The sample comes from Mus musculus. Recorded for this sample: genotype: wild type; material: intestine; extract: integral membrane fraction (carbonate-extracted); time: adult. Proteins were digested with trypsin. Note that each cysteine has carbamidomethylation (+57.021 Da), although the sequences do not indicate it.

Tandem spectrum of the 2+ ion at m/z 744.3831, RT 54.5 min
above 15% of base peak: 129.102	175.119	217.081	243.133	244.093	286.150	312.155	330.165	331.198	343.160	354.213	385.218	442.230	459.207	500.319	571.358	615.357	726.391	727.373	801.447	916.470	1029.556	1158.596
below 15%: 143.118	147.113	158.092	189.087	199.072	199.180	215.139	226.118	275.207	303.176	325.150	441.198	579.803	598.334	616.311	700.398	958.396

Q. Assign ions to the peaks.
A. {"147.113": "y1+", "275.207": "y2+", "500.319": "y4+", "571.358": "y5+", "700.398": "y6+", "801.447": "y7+", "916.470": "y8+", "1029.556": "y9+", "1158.596": "y10+", "579.803": "y10++", "217.081": "b2+", "330.165": "b3+", "459.207": "b4+", "129.102": "y1-H2O+", "199.072": "b2-H2O+", "312.155": "b3-H2O+", "441.198": "b4-H2O+", "189.087": "a2+", "215.139": "internal TI", "226.118": "internal PQ", "243.133": "internal IE", "354.213": "internal PQK"}

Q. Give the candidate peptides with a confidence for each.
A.
#1 DTIEIDTEAPQKK	very strong, 99%

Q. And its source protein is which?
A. Sodium/glucose cotransporter 1 (Slc5a1, Q8C3K6), residues 587 to 599.

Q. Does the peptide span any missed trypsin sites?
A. After K12; 1 in total.

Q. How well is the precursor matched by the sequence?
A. The deviation from the calculated m/z of 744.3830 is +0.1 ppm.